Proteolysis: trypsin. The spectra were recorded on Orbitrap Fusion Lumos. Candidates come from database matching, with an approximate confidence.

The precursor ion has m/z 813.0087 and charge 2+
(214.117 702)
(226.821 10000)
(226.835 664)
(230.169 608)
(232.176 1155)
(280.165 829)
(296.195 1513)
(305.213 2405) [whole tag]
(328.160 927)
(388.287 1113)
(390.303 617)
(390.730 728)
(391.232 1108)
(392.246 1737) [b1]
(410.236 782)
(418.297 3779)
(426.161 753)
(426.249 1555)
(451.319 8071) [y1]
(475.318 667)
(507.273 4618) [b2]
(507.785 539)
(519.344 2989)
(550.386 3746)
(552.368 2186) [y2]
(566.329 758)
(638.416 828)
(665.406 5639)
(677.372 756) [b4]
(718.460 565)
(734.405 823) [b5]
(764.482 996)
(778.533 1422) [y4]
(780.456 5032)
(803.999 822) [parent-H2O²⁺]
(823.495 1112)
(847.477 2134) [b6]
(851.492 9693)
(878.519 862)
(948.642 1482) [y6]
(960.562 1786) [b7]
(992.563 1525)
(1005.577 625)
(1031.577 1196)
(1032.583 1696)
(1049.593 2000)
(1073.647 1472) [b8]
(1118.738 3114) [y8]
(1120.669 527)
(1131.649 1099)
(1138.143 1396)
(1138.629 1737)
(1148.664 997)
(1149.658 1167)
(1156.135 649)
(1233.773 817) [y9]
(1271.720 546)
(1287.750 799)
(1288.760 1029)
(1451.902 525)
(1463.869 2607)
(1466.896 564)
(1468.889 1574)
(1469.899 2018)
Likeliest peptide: [TMTpro]-SN[Deamidated]GIGLLLTK[TMTpro]
Confidence in the match: 0.99
Precursor error: -1.7 ppm
Cleavages seen: 8 of 9
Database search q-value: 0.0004
Taxon: Bdellovibrio bacteriovorus
Neutral mass: 1624.003 Da